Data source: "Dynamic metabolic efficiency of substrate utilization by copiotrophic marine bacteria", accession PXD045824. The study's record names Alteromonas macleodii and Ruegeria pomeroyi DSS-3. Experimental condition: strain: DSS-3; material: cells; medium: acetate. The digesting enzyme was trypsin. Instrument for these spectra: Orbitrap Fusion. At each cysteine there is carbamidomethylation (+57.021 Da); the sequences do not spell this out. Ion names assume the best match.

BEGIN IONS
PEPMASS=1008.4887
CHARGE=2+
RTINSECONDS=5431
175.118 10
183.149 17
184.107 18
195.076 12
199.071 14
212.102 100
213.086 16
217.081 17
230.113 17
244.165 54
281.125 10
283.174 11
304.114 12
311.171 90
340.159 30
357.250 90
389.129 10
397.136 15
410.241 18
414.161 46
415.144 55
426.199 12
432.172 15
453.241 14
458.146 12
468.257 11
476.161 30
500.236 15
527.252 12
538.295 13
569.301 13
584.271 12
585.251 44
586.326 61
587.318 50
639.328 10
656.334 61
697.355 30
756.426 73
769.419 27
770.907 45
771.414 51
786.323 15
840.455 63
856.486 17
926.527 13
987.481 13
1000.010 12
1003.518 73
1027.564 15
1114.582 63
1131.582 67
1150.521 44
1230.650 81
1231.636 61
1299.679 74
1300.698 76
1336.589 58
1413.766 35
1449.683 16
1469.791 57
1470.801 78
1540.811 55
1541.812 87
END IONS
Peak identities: 199.07 is b2-18, 217.08 is b2, 244.17 is y2, 304.11 is a3, 311.17 is PNV internal, 389.13 is b4, 410.24 is PNVV internal, 458.15 is b5-18, 468.26 is y4, 476.16 is b5, 538.30 is PNVVQ internal, 569.30 is y5, 656.33 is y6, 769.42 is y7, 770.91 is y14^2, 771.41 is y14^2 M+1, 786.32 is b8, 840.46 is y8, 1003.52 is y9, 1131.58 is y10, 1230.65 is y11, 1540.81 is y14, 1541.81 is y14 M+1
Candidate: DTDGSPNVVQYALSTSHPK
Certainty: near certain, 99%
Mods: none
Elemental formula: C86H134N24O32
Mass error: +1.6 ppm
Intensity explained: 39%
Cleavages seen: 12 of 18
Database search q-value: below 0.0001
Species: Ruegeria pomeroyi
Likely co-fragmented peptide: QTSDIGLGQSTAVGIGGDPIK (2+, m/z 1007.53): 230.11 is b2, 357.25 is y3, 432.17 is b4, 756.43 is y8, 926.53 is y10, 1299.68 is y14, 1469.79 is y16